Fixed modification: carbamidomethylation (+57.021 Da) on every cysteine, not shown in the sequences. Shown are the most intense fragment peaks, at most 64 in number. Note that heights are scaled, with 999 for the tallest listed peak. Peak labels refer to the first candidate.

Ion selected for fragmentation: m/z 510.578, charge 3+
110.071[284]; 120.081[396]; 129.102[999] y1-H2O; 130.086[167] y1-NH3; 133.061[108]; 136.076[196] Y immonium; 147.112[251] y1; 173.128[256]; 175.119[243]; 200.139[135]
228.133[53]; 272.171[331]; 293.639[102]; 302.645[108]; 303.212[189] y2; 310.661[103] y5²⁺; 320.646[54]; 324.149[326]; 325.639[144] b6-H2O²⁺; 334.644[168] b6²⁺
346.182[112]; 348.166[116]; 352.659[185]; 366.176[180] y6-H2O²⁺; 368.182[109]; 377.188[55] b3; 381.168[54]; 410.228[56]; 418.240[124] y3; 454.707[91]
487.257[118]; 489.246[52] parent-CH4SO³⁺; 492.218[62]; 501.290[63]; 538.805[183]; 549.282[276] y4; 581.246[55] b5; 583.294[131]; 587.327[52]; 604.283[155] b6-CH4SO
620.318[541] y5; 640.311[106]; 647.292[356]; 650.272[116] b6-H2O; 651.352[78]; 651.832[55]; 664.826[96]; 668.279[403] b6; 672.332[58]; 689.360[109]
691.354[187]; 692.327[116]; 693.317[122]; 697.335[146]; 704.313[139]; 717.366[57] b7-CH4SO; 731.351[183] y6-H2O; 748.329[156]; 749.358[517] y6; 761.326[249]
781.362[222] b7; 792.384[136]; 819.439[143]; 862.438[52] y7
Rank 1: YRGM(ox)GSIEAMDRK
Conf.: 99%
Mods: oxidation on M4; Theoretical neutral mass: 1528.7126 Da; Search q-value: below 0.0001; From protein: Inosine-5'-monophosphate dehydrogenase (A0A7M7T9R4); Location: 417-429; Organism: Nasonia vitripennis

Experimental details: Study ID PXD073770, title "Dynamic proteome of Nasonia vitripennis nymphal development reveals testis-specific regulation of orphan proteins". Sample origin: Nasonia vitripennis. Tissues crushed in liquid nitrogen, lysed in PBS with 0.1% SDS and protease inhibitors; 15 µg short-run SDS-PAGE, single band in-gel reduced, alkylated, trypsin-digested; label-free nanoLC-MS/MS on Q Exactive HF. Enzyme: trypsin. The instrument was Q Exactive HF.